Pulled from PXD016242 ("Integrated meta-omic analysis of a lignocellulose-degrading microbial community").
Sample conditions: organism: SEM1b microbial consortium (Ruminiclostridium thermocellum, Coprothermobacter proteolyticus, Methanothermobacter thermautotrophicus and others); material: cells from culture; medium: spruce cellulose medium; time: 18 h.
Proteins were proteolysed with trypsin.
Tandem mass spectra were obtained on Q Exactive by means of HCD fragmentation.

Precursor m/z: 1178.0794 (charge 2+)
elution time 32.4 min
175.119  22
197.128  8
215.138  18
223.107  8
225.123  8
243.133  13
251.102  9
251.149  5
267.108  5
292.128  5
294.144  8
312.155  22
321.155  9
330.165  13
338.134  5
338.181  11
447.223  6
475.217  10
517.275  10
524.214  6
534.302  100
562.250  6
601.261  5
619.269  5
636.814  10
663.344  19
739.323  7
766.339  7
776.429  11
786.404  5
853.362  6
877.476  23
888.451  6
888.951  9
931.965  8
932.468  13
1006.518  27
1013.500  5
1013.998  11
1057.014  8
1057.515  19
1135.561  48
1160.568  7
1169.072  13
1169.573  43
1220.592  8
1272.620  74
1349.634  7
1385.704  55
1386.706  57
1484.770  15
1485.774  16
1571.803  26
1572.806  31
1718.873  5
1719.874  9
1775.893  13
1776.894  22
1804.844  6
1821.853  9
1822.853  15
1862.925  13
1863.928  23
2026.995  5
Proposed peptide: ELSYSGFSVLHEETLEPVYR
ID confidence: 0.99
Modified residues: none
Precursor error: +0.5 ppm
Share of listed intensity explained: 95%
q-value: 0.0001
Source protein: Aspartokinase (Cthe_1375, A3DF78)
Location: 248-267
Taxon: Acetivibrio thermocellus
Residues the ladder does not order: E1-L2, P17-V18
Fragment ions:
ion	m/z
y1	175.119
PV internal	197.128
a2	215.138
SY-CO internal	223.107
b2-H2O	225.123
b2	243.133
SY internal	251.102
LH internal	251.149
HE internal	267.108
SGF internal	292.128
b3-H2O	312.155
y2-NH3	321.155
b3	330.165
SYS internal	338.134
y2	338.181
b4-H2O	475.217
y4-NH3	517.275
y4	534.302
b5-H2O	562.250
b6-H2O	619.269
y10^2+	636.814
y5	663.344
b7-H2O	766.339
y6	776.429
y13^2+	786.404
y7	877.476
y15^2+	888.451
y15^2+ 13C	888.951
y16^2+	931.965
y16^2+ 13C	932.468
y8	1006.518
y17^2+	1013.500
y17^2+ 13C	1013.998
y18^2+	1057.014
y18^2+ 13C	1057.515
y9	1135.561
precursor-H2O^2+	1169.072
precursor-NH3^2+	1169.573
b11	1220.592
y10	1272.620
b12	1349.634
y11	1385.704
y11 13C	1386.706
y12	1484.770
y12 13C	1485.774
y13	1571.803
y13 13C	1572.806
y14	1718.873
y14 13C	1719.874
y15	1775.893
y15 13C	1776.894
b16	1821.853
b16 13C	1822.853
y16	1862.925
y16 13C	1863.928